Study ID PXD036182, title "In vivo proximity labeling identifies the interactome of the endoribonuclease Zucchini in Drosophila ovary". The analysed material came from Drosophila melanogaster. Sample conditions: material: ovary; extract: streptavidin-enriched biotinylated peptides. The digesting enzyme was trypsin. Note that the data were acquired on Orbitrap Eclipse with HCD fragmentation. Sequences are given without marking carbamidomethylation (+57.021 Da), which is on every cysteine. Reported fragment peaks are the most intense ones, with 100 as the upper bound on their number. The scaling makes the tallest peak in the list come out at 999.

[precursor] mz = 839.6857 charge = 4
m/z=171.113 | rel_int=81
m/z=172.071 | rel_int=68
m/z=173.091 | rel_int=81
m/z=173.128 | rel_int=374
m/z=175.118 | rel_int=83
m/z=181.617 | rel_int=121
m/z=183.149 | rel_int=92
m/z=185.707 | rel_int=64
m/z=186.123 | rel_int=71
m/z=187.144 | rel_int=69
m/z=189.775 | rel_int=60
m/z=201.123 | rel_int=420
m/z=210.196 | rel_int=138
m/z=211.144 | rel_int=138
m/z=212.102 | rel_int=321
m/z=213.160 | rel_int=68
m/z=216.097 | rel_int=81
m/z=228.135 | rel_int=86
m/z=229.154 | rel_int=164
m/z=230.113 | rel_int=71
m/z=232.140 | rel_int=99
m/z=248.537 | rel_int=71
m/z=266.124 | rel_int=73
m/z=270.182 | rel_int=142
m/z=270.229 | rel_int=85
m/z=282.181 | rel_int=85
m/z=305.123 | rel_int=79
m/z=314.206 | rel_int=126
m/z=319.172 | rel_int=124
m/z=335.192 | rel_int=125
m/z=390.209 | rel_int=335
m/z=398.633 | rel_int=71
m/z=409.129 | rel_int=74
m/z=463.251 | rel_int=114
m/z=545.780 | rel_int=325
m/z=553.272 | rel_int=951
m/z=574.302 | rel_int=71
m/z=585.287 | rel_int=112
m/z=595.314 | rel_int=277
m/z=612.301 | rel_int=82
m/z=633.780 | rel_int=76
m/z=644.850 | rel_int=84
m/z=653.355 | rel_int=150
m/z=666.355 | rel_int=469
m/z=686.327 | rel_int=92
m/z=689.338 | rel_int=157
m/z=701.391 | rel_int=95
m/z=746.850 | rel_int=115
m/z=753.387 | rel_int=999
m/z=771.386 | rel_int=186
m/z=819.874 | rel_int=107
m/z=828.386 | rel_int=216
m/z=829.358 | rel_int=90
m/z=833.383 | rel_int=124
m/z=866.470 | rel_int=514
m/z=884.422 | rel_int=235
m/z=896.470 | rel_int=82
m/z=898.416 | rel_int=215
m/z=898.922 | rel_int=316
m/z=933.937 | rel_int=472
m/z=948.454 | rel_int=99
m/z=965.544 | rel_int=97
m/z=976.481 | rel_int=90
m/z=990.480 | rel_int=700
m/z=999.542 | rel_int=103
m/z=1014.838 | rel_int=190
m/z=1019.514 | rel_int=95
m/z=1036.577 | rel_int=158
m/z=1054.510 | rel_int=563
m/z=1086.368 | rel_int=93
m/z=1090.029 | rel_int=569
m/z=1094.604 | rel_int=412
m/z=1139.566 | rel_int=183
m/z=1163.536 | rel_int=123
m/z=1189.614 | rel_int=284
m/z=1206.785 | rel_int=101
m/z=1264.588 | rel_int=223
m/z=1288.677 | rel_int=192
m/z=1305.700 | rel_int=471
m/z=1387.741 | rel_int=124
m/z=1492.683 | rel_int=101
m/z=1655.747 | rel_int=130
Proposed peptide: SLIPSYIRDSTVAVVVYDITNTNSFHQTSK
How sure: 90%
Also possible: none close
Error: +1.2 ppm | Explained intensity: 16% | Measured neutral mass: 3354.714 Da | Order taken from the database: S1-L2, P4-V16, N21-T22, N23-H26, T28-K30
Ions assigned: {"y3": 335.19, "y4": 463.25, "y8": 948.45, "y10": 1163.54, "y11": 1264.59, "y12^2": 689.34, "y13": 1492.68, "y13^2": 746.85, "y14": 1655.75, "y14^2": 828.39, "y27^3": 1014.84, "b2": 201.12, "b3": 314.21, "y14-NH3^2": 819.87, "a2": 173.13}
Apparently also in the isolation window: GVIINVSSTAGVIPNPLLSVYSSTK, charge 3, m/z 839.47; its peaks: b3 270.18, y5 585.29, y7 771.39, b11 999.54, y10 1094.60, y12 1305.70